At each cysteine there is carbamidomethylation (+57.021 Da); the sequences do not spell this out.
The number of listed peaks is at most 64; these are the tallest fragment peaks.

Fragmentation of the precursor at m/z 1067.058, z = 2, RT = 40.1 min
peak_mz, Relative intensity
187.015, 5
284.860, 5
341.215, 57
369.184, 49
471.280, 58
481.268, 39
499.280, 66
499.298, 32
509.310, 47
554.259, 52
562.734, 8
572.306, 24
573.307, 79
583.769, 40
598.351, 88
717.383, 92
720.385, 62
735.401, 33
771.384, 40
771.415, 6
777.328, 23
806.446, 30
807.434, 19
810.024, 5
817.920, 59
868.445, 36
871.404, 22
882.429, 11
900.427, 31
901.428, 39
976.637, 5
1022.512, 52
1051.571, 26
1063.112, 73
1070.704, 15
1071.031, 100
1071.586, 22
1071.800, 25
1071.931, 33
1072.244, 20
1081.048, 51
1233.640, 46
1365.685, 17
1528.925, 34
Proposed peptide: GSLAAVVHAQSLVEAQPNVDK (highly likely)
PTMs: none
Formula: C92H153N27O31
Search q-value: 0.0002
Observed mass: 2132.101 Da
Labelled peaks: 341.215 is internal AAVV, 481.268 is b(6)-H2O, 499.280 is b(6), 572.306 is y(5), 598.351 is b(7), 717.383 is b(15)++, 735.401 is b(8), 771.384 is y(7), 806.446 is b(9), 817.920 is y(15)++, 882.429 is y(8)-H2O, 900.427 is y(8)

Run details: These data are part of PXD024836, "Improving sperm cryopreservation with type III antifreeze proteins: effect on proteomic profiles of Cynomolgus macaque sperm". Conditions of this sample: organism: Macaca fascicularis; material: sperm. The digest was prepared with trypsin. Measurements were performed with timsTOF Pro as the instrument.